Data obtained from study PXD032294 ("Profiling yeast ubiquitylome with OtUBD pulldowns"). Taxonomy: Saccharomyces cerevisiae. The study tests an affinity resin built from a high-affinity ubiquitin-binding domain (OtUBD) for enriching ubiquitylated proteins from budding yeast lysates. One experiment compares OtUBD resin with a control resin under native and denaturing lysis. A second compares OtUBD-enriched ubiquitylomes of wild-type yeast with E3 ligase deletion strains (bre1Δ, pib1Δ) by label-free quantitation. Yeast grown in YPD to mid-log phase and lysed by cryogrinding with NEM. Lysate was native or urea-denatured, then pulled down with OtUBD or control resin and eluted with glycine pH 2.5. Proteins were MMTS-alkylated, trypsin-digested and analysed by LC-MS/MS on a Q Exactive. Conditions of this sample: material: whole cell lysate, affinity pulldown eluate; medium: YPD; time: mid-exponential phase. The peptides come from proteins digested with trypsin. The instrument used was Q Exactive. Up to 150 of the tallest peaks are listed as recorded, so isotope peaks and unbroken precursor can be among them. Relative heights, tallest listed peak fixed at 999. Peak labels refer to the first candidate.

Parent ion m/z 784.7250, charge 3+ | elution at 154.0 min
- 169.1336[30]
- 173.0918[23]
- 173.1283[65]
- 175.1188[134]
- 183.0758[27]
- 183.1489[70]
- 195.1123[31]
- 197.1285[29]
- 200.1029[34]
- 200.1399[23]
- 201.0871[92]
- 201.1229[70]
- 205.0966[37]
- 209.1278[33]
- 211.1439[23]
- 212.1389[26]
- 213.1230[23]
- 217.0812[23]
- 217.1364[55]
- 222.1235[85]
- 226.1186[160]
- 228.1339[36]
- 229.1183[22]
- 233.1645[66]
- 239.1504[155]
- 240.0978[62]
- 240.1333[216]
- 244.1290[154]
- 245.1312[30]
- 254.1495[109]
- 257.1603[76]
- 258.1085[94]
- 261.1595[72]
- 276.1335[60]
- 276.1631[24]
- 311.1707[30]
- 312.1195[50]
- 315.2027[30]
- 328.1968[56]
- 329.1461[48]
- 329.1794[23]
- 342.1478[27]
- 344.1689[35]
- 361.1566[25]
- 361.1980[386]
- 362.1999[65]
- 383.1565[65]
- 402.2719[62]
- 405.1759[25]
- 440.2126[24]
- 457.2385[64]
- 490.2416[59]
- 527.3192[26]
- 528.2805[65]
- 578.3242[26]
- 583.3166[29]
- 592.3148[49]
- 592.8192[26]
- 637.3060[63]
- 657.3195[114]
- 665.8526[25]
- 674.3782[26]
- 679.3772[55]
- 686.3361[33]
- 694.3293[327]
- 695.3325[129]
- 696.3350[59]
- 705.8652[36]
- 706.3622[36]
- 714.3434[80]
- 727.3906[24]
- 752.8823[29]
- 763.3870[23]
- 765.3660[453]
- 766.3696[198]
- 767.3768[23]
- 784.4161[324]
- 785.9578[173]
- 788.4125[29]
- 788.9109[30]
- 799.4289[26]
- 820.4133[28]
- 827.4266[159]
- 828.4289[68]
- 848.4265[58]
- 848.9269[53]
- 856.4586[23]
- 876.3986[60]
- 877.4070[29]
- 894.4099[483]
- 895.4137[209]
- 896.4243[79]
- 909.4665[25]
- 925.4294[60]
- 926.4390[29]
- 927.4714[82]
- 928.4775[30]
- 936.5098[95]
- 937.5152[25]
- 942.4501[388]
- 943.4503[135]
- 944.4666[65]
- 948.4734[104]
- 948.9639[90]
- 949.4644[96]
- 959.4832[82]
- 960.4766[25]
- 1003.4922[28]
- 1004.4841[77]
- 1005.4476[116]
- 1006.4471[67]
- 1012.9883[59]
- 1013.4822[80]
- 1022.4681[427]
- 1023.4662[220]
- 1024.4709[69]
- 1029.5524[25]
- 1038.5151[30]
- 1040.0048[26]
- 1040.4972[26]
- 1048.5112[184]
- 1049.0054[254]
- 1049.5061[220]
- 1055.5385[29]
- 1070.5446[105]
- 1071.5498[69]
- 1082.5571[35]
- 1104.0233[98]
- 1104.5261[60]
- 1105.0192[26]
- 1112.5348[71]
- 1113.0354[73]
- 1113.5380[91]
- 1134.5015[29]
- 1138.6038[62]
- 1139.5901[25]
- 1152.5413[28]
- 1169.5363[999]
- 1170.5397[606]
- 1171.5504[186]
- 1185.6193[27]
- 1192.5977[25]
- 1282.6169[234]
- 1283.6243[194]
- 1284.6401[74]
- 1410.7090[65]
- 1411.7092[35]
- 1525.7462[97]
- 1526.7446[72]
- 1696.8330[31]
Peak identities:
ion	m/z
y1+	175.12
y2+	361.20
y3+	490.24
y4+	637.31
y5+	694.33
y6+	765.37
y7+	894.41
y8+	1022.47
y9+	1169.54
y10+	1282.62
y11+	1410.71
y11++	705.87
y12+	1525.75
y14++	848.43
y16++	948.47
y17++	1012.99
y18++	1048.51
y19++	1112.53
b2+	257.16
b3+	328.20
b4+	457.24
b5+	528.28
b6+	657.32
b7+	714.34
b8+	827.43
b9+	942.45
b10+	1070.54
b11++	592.31
b12++	665.85
y2-NH3+	344.17
y7-H2O+	876.40
y8-NH3+	1005.45
y17-NH3++	1004.48
y18-NH3++	1040.00
y19-NH3++	1104.02
b2-H2O+	239.15
b2-NH3+	240.13
b3-NH3+	311.17
b4-NH3+	440.21
b9-NH3+	925.43
b11-H2O++	583.32
a8+	799.43
int. AE-CO	173.09
int. AE-H2O	183.08
int. QA	200.10
int. AE	201.09
int. LD-CO	201.12
int. GF	205.10
int. LD	229.12
int. IF-CO	233.16
int. QE-H2O	240.10
int. DK	244.13
int. QE	258.11
int. IF	261.16
int. FQ	276.13
int. QAE	329.15
int. FQE	405.18
int. DK M+1	245.13
y2+ M+1	362.20
b11++ M+1	592.82
y5+ M+1	695.33
y5+ M+2	696.34
y11++ M+1	706.36
y6+ M+1	766.37
y6+ M+2	767.38
b8+ M+1	828.43
y14++ M+1	848.93
y7-H2O+ M+1	877.41
y7+ M+1	895.41
y7+ M+2	896.42
b9-NH3+ M+1	926.44
b9+ M+1	943.45
y8-NH3+ M+1	1006.45
y17++ M+1	1013.48
y8+ M+1	1023.47
y8+ M+2	1024.47
y18-NH3++ M+1	1040.50
y18++ M+1	1049.01
y18++ M+2	1049.51
b10+ M+1	1071.55
y19-NH3++ M+1	1104.53
y19-NH3++ M+2	1105.02
y19++ M+1	1113.04
y19++ M+2	1113.54
y9+ M+1	1170.54
y9+ M+2	1171.55
y10+ M+1	1283.62
y11+ M+1	1411.71
y12+ M+1	1526.74
Best candidate: KQAEAEGLDKIFQEAGFEWR, probability 99%
Calculated mass: 2351.1546 Da | Error: -0.6 ppm | Cleavages seen: 19 of 19 | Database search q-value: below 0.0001 | Taxon: Saccharomyces cerevisiae | Precursor neutral mass: 2351.153 Da